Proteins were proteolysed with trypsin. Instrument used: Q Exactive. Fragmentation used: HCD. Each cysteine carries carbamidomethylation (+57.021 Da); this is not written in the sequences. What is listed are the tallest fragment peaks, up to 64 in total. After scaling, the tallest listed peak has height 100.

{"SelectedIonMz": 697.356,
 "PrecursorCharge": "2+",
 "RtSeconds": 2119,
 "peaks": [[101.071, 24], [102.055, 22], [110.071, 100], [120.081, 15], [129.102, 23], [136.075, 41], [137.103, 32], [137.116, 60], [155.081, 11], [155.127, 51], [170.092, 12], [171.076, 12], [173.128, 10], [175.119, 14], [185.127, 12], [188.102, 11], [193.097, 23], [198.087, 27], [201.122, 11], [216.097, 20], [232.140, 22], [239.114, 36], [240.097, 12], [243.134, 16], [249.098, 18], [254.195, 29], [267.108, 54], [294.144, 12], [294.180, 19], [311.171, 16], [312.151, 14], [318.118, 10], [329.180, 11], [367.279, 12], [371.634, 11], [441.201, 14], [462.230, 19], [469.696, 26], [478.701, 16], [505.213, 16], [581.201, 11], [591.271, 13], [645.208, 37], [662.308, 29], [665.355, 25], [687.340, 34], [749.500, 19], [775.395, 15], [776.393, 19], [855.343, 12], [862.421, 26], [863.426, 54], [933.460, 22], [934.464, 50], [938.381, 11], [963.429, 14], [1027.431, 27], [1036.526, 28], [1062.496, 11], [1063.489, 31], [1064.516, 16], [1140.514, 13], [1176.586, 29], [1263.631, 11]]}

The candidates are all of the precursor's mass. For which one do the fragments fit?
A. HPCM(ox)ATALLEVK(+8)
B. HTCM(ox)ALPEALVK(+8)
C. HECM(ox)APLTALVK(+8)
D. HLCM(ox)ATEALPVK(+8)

Pick C, HECM(ox)APLTALVK(+8).

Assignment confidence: very high, 99%
Peak assignments:
102.055  Imm-E
110.071  Imm-H
137.116  y1-H2O
155.127  y1
239.114  a2
249.098  b2-H2O
254.195  y2
267.108  b2
367.279  y3
371.634  b6²⁺
469.696  b8-H2O²⁺
478.701  b8²⁺
505.213  b9-H2O²⁺
645.208  b5
665.355  precursor-CH4SO²⁺
749.500  y7
855.343  b7
938.381  b8-H2O
963.429  b9-CH4SO
1027.431  b9
1140.514  b10